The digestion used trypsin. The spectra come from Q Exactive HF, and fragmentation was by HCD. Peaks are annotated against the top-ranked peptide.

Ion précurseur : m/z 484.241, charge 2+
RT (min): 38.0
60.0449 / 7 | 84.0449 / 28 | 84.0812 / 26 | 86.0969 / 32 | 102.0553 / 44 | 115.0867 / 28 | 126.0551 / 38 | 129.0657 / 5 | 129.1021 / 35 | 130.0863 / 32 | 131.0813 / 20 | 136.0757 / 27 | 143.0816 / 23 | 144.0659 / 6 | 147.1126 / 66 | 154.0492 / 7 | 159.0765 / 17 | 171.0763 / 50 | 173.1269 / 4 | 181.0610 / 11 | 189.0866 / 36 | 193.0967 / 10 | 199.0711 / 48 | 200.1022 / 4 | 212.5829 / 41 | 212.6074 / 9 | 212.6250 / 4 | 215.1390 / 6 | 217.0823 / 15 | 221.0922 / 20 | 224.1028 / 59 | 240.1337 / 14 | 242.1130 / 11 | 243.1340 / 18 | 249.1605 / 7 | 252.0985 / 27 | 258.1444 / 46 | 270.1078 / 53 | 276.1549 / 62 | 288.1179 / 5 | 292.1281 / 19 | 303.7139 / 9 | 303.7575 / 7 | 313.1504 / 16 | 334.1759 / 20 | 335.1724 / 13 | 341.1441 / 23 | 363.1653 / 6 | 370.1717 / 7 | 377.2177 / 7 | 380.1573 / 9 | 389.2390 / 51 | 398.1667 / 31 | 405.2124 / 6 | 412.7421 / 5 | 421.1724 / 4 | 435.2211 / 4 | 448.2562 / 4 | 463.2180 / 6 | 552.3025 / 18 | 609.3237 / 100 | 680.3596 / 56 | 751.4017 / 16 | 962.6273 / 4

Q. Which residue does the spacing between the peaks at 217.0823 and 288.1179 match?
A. A difference of 71.0356 is observed; it matches alanine (A), residue mass 71.0371.

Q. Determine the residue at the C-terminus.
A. Residue: lysine (K).

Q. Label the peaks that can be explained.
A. 147.1126 y1, 276.1549 y2, 389.2390 y3, 552.3025 y4, 609.3237 y5, 680.3596 y6, 751.4017 y7, 217.0823 b2, 288.1179 b3, 129.1021 y1-18, 130.0863 y1-17, 258.1444 y2-18, 199.0711 b2-18, 270.1078 b3-18, 341.1441 b4-18, 398.1667 b5-18, 102.0553 a1, 189.0866 a2, 115.0867 internal AA-28, 129.0657 internal AG, 131.0813 internal SA-28, 143.0816 internal AA, 159.0765 internal SA, 193.0967 internal GY-28, 200.1022 internal AAG, 215.1390 internal LE-28, 221.0922 internal GY, 243.1340 internal LE, 292.1281 internal AGY, 334.1759 internal GYL, 363.1653 internal AAGY, 405.2124 internal AGYL, 463.2180 internal GYLE, 60.0449 immonium S, 84.0449 immonium E-18, 84.0812 immonium K-17, 86.0969 immonium L/I, 136.0757 immonium Y

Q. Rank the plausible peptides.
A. ESAAGYLEK
Confidence: 99%

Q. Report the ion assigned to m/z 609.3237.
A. Peak at m/z 609.3237, assigned y5: the last 5 residues (GYLEK), charge 1+.

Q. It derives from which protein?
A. Amino acid:H+ symporter family (PotE) (R53137_KAKDMLNK_00698, A0ABN9YV96), residues 11 to 19; it is shared, with other genes numbering 1.

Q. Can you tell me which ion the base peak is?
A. The signal at m/z 609.3237 corresponds to y5, namely the last 5 residues (GYLEK), charge 1+.

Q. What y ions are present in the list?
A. y1, y2, y3, y4, y5, y6 and y7.